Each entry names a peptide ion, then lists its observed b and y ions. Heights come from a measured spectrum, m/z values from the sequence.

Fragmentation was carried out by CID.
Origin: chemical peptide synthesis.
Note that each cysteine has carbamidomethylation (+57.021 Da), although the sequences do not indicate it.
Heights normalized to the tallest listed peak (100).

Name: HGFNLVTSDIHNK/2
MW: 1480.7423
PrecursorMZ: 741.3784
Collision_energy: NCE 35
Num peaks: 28
261.156 12 y2
342.156 7 b3
398.215 13 y3
456.199 9 b4
457.241 2 y8++
486.233 2 b9++
511.299 52 y4
542.775 1 b10++
569.283 28 b5
570.804 4 y10++
611.304 23 b11++
626.326 7 y5
644.338 4 y11++
668.352 100 b6
672.849 30 y12++
713.358 17 y6
769.399 10 b7
814.405 55 y7
856.431 5 b8
913.474 47 y8
971.458 80 b9
1026.558 15 y9
1084.542 36 b10
1140.601 26 y10
1221.601 31 b11
1287.669 35 y11
1335.644 2 b12
1344.691 17 y12

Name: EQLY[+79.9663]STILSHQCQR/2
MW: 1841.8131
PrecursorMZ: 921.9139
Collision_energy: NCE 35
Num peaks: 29
303.178 2 y2
371.193 3 b3
463.208 15 y3
571.790 1 y9++
591.267 26 y4
614.222 5 b4
615.306 6 y10++
626.784 1 b10++
690.813 2 b11++
701.254 3 b5
728.326 41 y5
736.821 16 y11++
793.363 27 y12++
802.302 5 b6
815.358 100 y6
834.858 5 b13++
857.393 6 y13++
915.386 12 b7
928.442 49 y7
1028.470 8 b8
1041.526 17 y8
1115.502 1 b9
1142.573 12 y9
1229.606 14 y10
1252.561 4 b10
1380.620 2 b11
1472.635 2 y11
1585.719 1 y12
1668.709 2 b13

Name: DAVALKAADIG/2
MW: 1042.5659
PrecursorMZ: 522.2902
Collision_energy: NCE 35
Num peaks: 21
187.071 4 b2
189.123 3 y2
286.140 10 b3
304.150 8 y3
357.177 8 b4
370.719 10 b8++
375.187 1 y4
428.232 8 b9++
429.258 10 y9++
446.225 3 y5
464.777 2 y10++
470.261 36 b5
484.774 100 b10++
574.320 10 y6
598.356 3 b6
669.393 3 b7
687.404 10 y7
740.430 19 b8
758.441 21 y8
855.457 19 b9
857.509 4 y9

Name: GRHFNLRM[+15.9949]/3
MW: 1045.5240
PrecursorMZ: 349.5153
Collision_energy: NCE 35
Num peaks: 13
166.053 20 y1
176.098 13 b3++
214.130 33 b2
249.632 20 b4++
306.654 80 b5++
322.154 100 y2
363.196 7 b6++
417.208 13 y6++
435.238 73 y3
441.246 40 b7++
498.257 7 b4
549.281 60 y4
696.350 7 y5

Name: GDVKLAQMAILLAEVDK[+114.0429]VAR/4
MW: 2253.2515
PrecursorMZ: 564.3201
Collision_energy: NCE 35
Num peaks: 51
175.119 3 y1
200.613 2 b4++
246.156 7 y2
272.124 2 b3
294.185 4 y4++
345.224 6 y3
351.698 9 y5++
356.703 8 b7++
372.212 2 y9+++
400.219 4 b4
401.233 9 y6++
409.907 9 y10+++
422.223 26 b8++
447.601 20 y11+++
457.742 60 b9++
465.754 22 y7++
471.280 10 y12+++
501.272 52 y8++
513.303 4 b5
514.284 58 b10++
514.961 25 y13+++
557.814 20 y9++
570.826 12 b11++
581.326 1 y15+++
584.340 6 b6
587.362 5 y4
614.356 83 y10++
619.021 4 y16+++
627.368 26 b12++
637.352 5 b17+++
661.719 16 y17+++
662.886 11 b13++
670.898 100 y11++
694.054 2 b19+++
694.742 23 y18+++
702.389 8 y5
706.417 56 y12++
712.399 22 b7
727.408 5 b14++
733.084 4 y19+++
771.937 37 y13++
776.942 6 b15++
801.458 5 y6
834.455 3 b16++
843.439 15 b8
914.476 23 b9
930.500 3 y7
955.524 1 b17++
1001.537 2 y8
1027.560 6 b10
1140.645 1 b11

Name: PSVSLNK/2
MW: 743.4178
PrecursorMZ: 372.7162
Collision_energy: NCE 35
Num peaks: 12
147.113 18 y1
185.092 44 b2
231.140 1 y4++
261.156 11 y2
280.674 3 y5++
284.160 11 b3
324.190 4 y6++
461.272 53 y4
484.277 16 b5
560.340 100 y5
598.320 8 b6
647.372 95 y6

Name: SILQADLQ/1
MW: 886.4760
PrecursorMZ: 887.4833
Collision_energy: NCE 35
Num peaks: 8
442.266 3 b4
446.225 5 y4
513.303 9 b5
574.283 13 y5
628.330 25 b6
687.367 23 y6
741.414 100 b7
800.451 4 y7

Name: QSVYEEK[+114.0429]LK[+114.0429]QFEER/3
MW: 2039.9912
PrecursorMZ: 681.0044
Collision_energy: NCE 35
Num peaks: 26
216.098 2 b2
304.162 35 y2
315.166 3 b3
354.669 4 y5++
433.204 33 y3
475.738 67 y6++
478.230 1 b4
532.280 28 y7++
580.273 54 y4
607.272 2 b5
653.349 56 y8++
667.341 6 b9++
708.331 100 y5
717.870 78 y9++
731.370 3 b10++
736.315 2 b6
782.392 35 y10++
804.904 2 b11++
863.923 38 y11++
869.426 4 b12++
913.458 19 y12++
933.947 2 b13++
950.469 19 y6
956.974 7 y13++
1063.553 6 y7
1091.537 3 b8

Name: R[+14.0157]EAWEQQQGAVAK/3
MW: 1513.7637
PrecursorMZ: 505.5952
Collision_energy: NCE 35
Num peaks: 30
147.113 2 y1
159.113 2 y3++
218.150 31 y2
279.145 21 b4++
287.171 6 y6++
300.167 5 b2
317.218 19 y3
343.666 55 b5++
351.201 25 y7++
371.204 14 b3
388.255 9 y4
407.696 65 b6++
415.230 51 y8++
445.277 93 y5
471.725 100 b7++
479.751 21 y9++
535.754 86 b8++
557.283 65 b4
564.265 10 b9++
573.336 93 y6
599.784 49 b10++
608.309 2 y11++
649.318 84 b11++
672.831 2 y12++
684.836 57 b12++
686.326 49 b5
701.394 76 y7
814.384 20 b6
829.453 15 y8
942.443 4 b7

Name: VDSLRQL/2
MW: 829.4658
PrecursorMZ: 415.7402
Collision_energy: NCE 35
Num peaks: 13
132.102 3 y1
215.103 51 b2
260.160 4 y2
286.164 3 b5++
302.135 9 b3
308.692 4 y5++
350.193 8 b6++
366.206 5 y6++
529.346 12 y4
571.320 6 b5
616.378 100 y5
699.378 10 b6
731.405 18 y6